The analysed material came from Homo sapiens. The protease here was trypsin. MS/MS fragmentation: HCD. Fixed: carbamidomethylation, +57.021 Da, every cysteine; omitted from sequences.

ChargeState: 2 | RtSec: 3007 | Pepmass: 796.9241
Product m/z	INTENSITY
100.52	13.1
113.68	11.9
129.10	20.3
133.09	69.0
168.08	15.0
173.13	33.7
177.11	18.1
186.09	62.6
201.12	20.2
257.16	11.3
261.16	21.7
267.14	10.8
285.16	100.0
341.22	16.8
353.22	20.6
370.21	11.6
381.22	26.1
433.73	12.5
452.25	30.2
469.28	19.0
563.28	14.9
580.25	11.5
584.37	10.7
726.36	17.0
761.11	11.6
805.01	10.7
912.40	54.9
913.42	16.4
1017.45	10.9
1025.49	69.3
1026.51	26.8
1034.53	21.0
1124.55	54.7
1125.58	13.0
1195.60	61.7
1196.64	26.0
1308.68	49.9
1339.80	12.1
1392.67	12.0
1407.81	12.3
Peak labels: 261.16 y2 +NK; 563.28 y5 +NTS; 912.40 y8 +DAY; 1025.49 y9 +I; 1124.55 y10 +V; 1195.60 y11 +A; 1308.68 y12 +L; 186.09 b2 +QG; 285.16 b3 +V; 469.28 b5 +LA; 129.10 y1-H2O; 168.08 b2-H2O; 267.14 b3-H2O; 381.22 b4-NH3; 452.25 b5-NH3; 257.16 a3; 341.22 internal GVLA
Proposed peptide: QGVLAVIDAYNTSNK
Confidence: good
Mods: none; Elemental formula: C69H113N19O24; Calculated mass: 1591.8206 Da; Mass error: +8.2 ppm; Cleavages seen: 8 of 14; Observed mass: 1591.834 Da